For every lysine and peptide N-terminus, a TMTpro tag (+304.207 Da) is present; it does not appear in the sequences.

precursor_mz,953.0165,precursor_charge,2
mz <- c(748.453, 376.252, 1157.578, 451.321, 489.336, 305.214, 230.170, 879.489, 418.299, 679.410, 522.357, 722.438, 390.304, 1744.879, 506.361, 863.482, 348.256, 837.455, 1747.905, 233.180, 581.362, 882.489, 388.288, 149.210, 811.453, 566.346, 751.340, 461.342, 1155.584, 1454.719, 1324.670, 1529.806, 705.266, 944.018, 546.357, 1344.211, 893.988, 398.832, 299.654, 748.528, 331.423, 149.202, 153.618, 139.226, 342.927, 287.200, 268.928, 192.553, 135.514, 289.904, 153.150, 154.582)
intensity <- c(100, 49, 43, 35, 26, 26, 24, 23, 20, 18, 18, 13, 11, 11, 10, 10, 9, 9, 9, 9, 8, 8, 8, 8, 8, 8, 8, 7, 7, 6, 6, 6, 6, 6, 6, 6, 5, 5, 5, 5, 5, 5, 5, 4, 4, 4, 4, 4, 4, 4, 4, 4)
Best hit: AIW[+3.9949]AEYDPEAK (confidence 90%)
Chemical formula: C75[13C]14H135N15[15N]4O26; Mass error: +0.4 ppm; Bonds covered: 9 of 10; From protein: Voltage-dependent L-type calcium channel subunit alpha-1S (Cacna1s, Q02789); Neutral mass: 1904.018 Da; Residues the ladder does not order: P8-E9
Explained peaks: 748.45 [y(4)]; 376.25 [b(1)]; 1157.58 [b(7)]; 451.32 [y(1)]; 489.34 [b(2)]; 305.21 [cleaved tag]; 879.49 [b(5)]; 679.41 [b(3)]; 522.36 [y(2)]; 863.48 [y(5)]; 348.26 [a(1)]; 461.34 [a(2)]; 1155.58 [y(7)]; 1454.72 [b(10)]; 944.02 [p-H2O^2]

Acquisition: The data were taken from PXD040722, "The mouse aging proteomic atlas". The sample analysed here came from Mus musculus. Conditions of this sample: strain: C57BL/6J; genotype: wild type; mixed in run: ages 6, 15, 24 and 30 months. The sample was digested using trypsin. Run on Orbitrap Fusion Lumos.